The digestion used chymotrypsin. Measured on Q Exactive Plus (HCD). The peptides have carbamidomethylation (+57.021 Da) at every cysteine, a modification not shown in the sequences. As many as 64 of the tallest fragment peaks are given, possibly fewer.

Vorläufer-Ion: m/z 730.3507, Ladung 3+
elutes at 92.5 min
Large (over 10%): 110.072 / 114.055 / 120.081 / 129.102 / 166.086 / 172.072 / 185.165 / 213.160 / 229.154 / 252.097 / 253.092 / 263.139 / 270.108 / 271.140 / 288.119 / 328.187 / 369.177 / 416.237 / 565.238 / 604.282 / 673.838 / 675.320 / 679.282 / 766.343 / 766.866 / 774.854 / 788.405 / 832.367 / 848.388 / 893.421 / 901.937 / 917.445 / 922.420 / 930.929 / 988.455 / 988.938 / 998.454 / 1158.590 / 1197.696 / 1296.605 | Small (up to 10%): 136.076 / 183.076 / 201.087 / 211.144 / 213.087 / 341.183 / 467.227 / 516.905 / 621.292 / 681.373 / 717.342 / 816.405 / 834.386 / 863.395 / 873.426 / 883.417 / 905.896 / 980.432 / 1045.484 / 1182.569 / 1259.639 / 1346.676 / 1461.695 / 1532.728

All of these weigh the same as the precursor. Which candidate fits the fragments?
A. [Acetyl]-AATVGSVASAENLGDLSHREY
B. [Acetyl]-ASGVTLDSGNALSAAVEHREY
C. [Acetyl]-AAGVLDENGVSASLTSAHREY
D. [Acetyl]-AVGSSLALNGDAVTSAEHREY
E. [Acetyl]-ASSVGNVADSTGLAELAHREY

It's E: [Acetyl]-ASSVGNVADSTGLAELAHREY. For the b and y ions, the match counts are 3 for A, 4 for B, 6 for C, 4 for D and 18 for E.

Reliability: 0.99
Peak assignments:
* 110.072 = Imm-H
* 114.055 = b1
* 136.076 = Imm-Y
* 183.076 = b2-H2O
* 201.087 = b2
* 270.108 = b3-H2O
* 271.140 = int(VGN)
* 288.119 = b3
* 369.177 = b4-H2O
* 467.227 = y3
* 604.282 = y4
* 673.838 = y12++
* 675.320 = y5
* 766.866 = y14++
* 788.405 = y6
* 816.405 = y15++
* 873.426 = y16++
* 893.421 = y17-NH3++
* 901.937 = y17++
* 917.445 = y7
* 1158.590 = y10
* 1259.639 = y11
* 1346.676 = y12
* 1461.695 = y13
* 1532.728 = y14